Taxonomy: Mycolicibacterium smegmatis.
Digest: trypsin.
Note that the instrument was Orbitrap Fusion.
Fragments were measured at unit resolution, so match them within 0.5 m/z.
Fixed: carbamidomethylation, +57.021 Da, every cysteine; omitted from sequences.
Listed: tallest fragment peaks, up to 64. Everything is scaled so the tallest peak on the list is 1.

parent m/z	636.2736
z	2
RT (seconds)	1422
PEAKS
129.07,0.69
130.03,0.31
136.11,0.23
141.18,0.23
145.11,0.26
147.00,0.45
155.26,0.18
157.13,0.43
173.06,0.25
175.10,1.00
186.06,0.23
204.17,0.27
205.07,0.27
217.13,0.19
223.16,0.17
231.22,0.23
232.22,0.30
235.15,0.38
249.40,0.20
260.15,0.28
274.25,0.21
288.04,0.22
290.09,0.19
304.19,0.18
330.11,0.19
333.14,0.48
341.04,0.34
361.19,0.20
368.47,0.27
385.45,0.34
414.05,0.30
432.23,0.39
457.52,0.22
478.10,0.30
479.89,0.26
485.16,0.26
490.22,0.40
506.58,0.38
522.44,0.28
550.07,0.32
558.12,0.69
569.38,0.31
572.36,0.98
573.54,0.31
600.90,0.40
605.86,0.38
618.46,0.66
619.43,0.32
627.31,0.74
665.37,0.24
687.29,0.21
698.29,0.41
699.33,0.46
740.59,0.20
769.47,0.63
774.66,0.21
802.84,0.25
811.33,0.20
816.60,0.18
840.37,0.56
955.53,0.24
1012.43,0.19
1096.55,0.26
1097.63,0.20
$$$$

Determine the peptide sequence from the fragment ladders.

The precursor, m/z 636.2736 with charge state 2+, has neutral mass 1270.533 Da.

Reading the y ions from the C-terminus, with water plus a proton (19.018) as the start:
y1 175.10: +156.08 = R
y2 361.19: +186.09 = W
y4 569.38: +208.19 = a gap, perhaps A + H
y5 698.29: +128.91 = E
y6 769.47: +71.18 = A
y7 840.37: +70.90 = A
y8 955.53: +115.16 = D
y9 1012.43: +56.90 = G
From the last y ion to the intact peptide (MH+): 259.11 = a gap, perhaps C(+57.02) + V, or K/Q + M

b series (read from the N-terminus; start 1.007, a proton):
b2 145.11: +144.10 = a gap, perhaps G + S
b3 260.15: +115.04 = D
b5 432.23: +172.08 = a gap, perhaps A + T, or D + G

These singly charged ions give only part of the sequence: <gap 144.10>DGDAAE<gap 208.19>WR.

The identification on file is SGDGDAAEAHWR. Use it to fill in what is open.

The gap of 144.10 is SG, calculated 144.053.
The gap of 208.19 is AH, calculated 208.096.
Total: 1270.533 Da calculated, 1270.533 Da from the precursor.

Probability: 99%
Peaks accounted for:
b2 145.11
y1-18 157.13
y1 175.10
a3 232.22
b3 260.15
y2 361.19
y6(2+) 385.45
b5-18 414.05
b5 432.23
b6-18 485.16
y4 569.38
p-18(2+) 627.31
y5 698.29
y6 769.47
y7 840.37
y8 955.53
y9 1012.43